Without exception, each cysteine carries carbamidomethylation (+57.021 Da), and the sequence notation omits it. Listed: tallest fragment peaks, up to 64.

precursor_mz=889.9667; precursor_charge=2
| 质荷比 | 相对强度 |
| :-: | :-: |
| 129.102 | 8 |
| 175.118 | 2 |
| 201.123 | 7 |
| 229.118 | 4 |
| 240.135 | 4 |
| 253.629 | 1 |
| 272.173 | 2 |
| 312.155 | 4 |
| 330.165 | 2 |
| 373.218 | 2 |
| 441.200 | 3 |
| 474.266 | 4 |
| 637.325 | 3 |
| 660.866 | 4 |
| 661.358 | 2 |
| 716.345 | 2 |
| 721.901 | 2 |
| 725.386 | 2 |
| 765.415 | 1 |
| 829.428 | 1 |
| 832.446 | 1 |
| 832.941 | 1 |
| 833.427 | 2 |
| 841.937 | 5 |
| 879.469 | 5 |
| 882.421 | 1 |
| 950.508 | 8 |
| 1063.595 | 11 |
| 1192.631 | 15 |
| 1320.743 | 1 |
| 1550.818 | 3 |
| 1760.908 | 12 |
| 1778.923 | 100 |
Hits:
  DLTEKELANKYTTPR | confident
Modified residues: none; Chemical formula: C77H127N21O27; Theoretical neutral mass: 1777.9210 Da; Bond coverage: 14 of 14; Protein match: Uncharacterized protein (NEMVEDRAFT_v1g236715, A7RX67); Species: Nematostella vectensis; Order not fixed by the main ion series: none
Peak identities: 175.118 [y1]; 272.173 [y2]; 373.218 [y3]; 474.266 [y4]; 637.325 [y5]; 765.415 [y6]; 879.469 [y7]; 950.508 [y8]; 1063.595 [y9]; 1192.631 [y10]; 1320.743 [y11]; 660.866 [y11^2]; 725.386 [y12^2]; 1550.818 [y13]; 832.446 [y14^2]; 229.118 [b2]; 330.165 [b3]; 716.345 [b6]; 829.428 [b7]; 312.155 [b3-H2O]; 441.200 [b4-H2O]; 201.123 [a2]; 1778.923 [parent]; 832.941 [y14^2+i]

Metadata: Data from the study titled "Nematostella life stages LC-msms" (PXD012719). Species sampled: Nematostella vectensis. Digestion was done with trypsin. The mass spectrometer used for acquisition was Q Exactive. The software merged each recognised isotope cluster into one peak at charge 1.